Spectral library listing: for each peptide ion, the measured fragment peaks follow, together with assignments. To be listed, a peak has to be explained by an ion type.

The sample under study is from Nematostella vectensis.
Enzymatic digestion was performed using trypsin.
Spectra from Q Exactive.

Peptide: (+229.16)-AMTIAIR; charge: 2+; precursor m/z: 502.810
104.053   3 [Imm-M]
112.087   9 [Imm-R-NH3]
158.092   22 [y1-NH3+]
175.118   100 [y1+]
185.128   6 [internal IA]
230.169   56 [cleaved tag]
233.094   9 [internal MT]
271.175   15 [y2-NH3+]
273.211   10 [a1+]
286.175   3 [internal TIA]
288.202   6 [y2+]
301.206   19 [b1+]
342.213   8 [y3-NH3+]
359.237   3 [y3+]
404.250   1 [a2+]
417.215   4 [internal MTIA]
432.247   10 [b2+]
493.803   6 [precursor-H2O++]
505.299   4 [a3+]
515.285   6 [b3-H2O+]
533.294   39 [b3+]
573.370   6 [y5+]
618.384   6 [a4+]
628.364   7 [b4-H2O+]
646.377   35 [b4+]
689.417   4 [a5+]
704.409   13 [y6+]
717.414   56 [b5+]
802.505   2 [a6+]
830.494   4 [b6+]
Probability correct: 99%

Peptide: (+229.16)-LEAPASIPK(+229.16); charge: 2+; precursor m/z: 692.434
102.055   3 [Imm-E]
141.102   2 [internal AP-CO]
169.097   2 [internal AP]
230.169   100 [cleaved tag]
238.118   3 [internal PAS-H2O]
256.127   5 [internal PAS]
315.258   16 [a1+]
343.253   19 [b1+]
369.210   4 [internal PASI]
376.274   21 [y1+]
444.301   7 [a2+]
472.295   46 [b2+]
473.327   93 [y2+]
515.337   7 [a3+]
543.332   29 [b3+]
586.411   4 [y3+]
640.386   2 [b4+]
673.444   4 [y4+]
683.428   2 [precursor-H2O++]
711.424   5 [b5+]
744.477   2 [y5+]
770.461   3 [a6+]
780.440   5 [b6-H2O+]
798.453   18 [b6+]
841.532   16 [y6+]
883.542   3 [a7+]
893.532   4 [b7-H2O+]
911.536   9 [b7+]
1041.608   3 [y8+]
Probability correct: 99%